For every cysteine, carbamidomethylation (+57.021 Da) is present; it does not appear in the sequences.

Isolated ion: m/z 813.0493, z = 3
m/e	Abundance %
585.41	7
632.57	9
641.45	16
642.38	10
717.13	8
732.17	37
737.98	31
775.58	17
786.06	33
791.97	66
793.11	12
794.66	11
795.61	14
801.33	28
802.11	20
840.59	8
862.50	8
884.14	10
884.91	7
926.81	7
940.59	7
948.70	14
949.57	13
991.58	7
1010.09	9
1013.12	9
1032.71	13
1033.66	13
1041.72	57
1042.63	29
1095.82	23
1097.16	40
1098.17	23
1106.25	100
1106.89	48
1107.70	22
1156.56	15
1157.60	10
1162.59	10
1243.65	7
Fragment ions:
  585.41 y5
  641.45 y11++
  840.59 y14++
  884.14 y15++
  948.70 y16++
  1013.12 y17++
  1041.72 y18++
  1106.25 y19++
  737.98 y19+++
  1162.59 y20++
  775.58 y20+++
  1156.56 b10
  1243.65 b11
  926.81 b16++
  1095.82 b19++
  1097.16 y19-H2O++
  732.17 y6 or b13++
  1157.60 b10 M+1
Candidates:
  LLEGEESRLESGM(diox)QNM(ox)SIHTK, likely, 80%

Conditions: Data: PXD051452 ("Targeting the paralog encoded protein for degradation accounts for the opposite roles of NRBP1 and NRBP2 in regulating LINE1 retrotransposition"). The sample comes from Homo sapiens. Experimental condition: strain: MCF-7; material: cells; extract: immunoprecipitate, in-gel trypsin digest. Digestion of the proteins employed trypsin. Fragment tolerance: 0.5 m/z.